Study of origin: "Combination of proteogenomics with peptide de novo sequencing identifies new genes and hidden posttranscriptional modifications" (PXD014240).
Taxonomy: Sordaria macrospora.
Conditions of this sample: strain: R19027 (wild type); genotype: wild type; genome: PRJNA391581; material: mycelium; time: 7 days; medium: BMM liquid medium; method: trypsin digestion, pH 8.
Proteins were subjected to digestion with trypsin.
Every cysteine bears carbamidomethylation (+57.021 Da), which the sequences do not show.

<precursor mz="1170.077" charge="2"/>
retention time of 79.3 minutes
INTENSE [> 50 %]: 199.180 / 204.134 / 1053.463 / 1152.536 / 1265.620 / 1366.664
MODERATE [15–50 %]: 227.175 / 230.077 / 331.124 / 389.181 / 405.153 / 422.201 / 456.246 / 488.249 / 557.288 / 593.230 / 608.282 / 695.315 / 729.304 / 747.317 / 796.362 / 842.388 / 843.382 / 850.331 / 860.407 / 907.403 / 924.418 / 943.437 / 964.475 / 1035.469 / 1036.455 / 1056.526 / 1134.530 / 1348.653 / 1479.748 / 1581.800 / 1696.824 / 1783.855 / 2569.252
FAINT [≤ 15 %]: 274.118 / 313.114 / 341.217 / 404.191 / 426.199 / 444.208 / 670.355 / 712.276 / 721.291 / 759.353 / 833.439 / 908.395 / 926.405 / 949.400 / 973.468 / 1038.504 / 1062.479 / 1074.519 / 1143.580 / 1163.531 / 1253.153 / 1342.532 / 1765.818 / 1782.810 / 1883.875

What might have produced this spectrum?
LINDTSDTLTLVEQTSWW(+31.99)GK (0.90)

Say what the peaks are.
- 204.134: y2
- 422.201: y3
- 608.282: y4
- 695.315: y5
- 796.362: y6
- 924.418: y7
- 1053.463: y8
- 1152.536: y9
- 1265.620: y10
- 1366.664: y11
- 1479.748: y12
- 1883.875: y16
- 227.175: b2
- 341.217: b3
- 456.246: b4
- 557.288: b5
- 759.353: b7
- 860.407: b8
- 973.468: b9
- 1074.519: b10
- 404.191: y3-H2O
- 907.403: y7-NH3
- 1035.469: y8-H2O
- 1036.455: y8-NH3
- 1134.530: y9-H2O
- 1348.653: y11-H2O
- 1765.818: y15-NH3
- 842.388: b8-H2O
- 843.382: b8-NH3
- 1056.526: b10-H2O
- 199.180: a2
- 230.077: internal ND
- 274.118: internal SW
- 313.114: internal NDT-H2O
- 331.124: internal NDT
- 405.153: internal WW(+31.99)
- 444.208: internal INDT

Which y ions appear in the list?
y2, y3, y4, y5, y6, y7, y8, y9, y10, y11, y12 and y16.